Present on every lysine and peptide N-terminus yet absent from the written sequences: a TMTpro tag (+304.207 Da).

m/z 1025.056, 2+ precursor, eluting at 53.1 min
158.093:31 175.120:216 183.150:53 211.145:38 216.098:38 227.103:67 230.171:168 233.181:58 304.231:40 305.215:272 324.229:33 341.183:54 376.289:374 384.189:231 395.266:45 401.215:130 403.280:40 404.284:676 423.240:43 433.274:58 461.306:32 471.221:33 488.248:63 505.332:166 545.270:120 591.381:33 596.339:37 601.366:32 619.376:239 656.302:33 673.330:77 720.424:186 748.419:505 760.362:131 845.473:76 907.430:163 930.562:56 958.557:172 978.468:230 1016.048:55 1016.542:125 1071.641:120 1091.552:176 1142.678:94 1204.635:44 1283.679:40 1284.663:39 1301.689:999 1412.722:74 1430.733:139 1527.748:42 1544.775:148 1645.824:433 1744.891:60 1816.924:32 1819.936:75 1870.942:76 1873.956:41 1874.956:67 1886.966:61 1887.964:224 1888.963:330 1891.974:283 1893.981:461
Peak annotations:
y1	175.120
y3	401.215
y4	488.248
y5	545.270
y6	673.330
y7	760.362
y8	907.430
y9	978.468
y10	1091.552
y11	1204.635
y12	1301.689
y13	1430.733
y14	1544.775
y15	1645.824
b1	404.284
b2	505.332
b3	619.376
b4	748.419
b5	845.473
b6	958.557
b7	1071.641
b8	1142.678
y1-NH3	158.093
y3-NH3	384.189
y4-NH3	471.221
y6-NH3	656.302
y12-H2O	1283.679
y12-NH3	1284.663
y13-H2O	1412.722
y14-NH3	1527.748
b3-H2O	601.366
a1	376.289
a3	591.381
a4	720.424
a6	930.562
precursor-H2O^2+	1016.048
precursor-NH3^2+	1016.542
int PI-CO	183.150
int PI	211.145
int TN	216.098
int EP	227.103
int PIL	324.229
int PILA	395.266
cleaved tag	305.215
Likeliest peptide: VTNEPILAFSQGSPER
Reliability: firm, 99%
PTMs: only the fixed ones; Formula: C84[13C]7H146N22[15N]2O29; Matched intensity: 76%; Cleavages seen: 14 of 15; Source protein: Delta-1-pyrroline-5-carboxylate dehydrogenase, mitochondrial (Aldh4a1, Q8CHT0); Location: 31-46; Taxon: Mus musculus; Precursor neutral mass: 2048.097 Da; Order taken from the database: P14-E15

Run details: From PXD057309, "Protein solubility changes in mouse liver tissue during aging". Derived from Mus musculus. Sample details: run type: fraction series; material: liver; fraction: 40. Proteolysis: trypsin. Spectra were acquired by HCD fragmentation; the instrument was Orbitrap Exploris 480.